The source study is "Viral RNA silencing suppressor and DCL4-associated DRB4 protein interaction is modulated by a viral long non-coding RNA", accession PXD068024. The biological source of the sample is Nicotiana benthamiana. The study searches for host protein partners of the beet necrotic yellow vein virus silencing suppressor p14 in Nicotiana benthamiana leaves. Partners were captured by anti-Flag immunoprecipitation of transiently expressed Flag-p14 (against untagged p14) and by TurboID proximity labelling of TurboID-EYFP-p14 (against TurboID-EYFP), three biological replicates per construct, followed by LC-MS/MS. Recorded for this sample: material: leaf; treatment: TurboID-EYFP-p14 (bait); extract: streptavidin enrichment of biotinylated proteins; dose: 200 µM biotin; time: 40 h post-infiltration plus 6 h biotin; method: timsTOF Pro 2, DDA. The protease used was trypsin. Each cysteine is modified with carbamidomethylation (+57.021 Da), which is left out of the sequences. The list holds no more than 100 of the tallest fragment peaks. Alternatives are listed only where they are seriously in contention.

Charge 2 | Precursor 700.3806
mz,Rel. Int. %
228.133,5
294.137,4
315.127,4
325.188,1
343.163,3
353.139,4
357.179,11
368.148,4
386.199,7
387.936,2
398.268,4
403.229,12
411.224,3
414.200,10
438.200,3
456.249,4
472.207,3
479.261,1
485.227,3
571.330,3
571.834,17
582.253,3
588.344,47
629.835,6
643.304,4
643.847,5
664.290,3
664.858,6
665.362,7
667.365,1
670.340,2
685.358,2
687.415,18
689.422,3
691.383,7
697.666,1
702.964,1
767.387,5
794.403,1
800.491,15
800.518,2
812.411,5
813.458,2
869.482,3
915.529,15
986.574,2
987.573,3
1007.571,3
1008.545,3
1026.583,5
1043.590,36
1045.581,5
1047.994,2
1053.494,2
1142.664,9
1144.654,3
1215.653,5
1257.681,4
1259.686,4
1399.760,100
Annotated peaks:
int VGA: 228.13
int ADVG: 343.16
b4: 357.18
y3-17: 386.20
y3: 403.23
b5: 414.20
b6: 485.23
y5-17: 571.33
y11^2: 571.83
b7-18: 582.25
y5: 588.34
y13^2: 664.86
y13^2 M+1: 665.36
y6: 687.42
p-18^2: 691.38
b9-18: 794.40
y7: 800.49
b9: 812.41
y8: 915.53
y9: 986.57
y9 M+1: 987.57
y10: 1043.59
y11: 1142.66
y12: 1257.68
p: 1399.76
Call: AADVGADLVGKVER 99%
Modified residues: none
Chemical formula: C59H102N18O21
Monoisotopic mass: 1398.7467 Da
Explained intensity: 76%
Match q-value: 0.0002
Residues the ladder does not order: G10-K11, V12-R14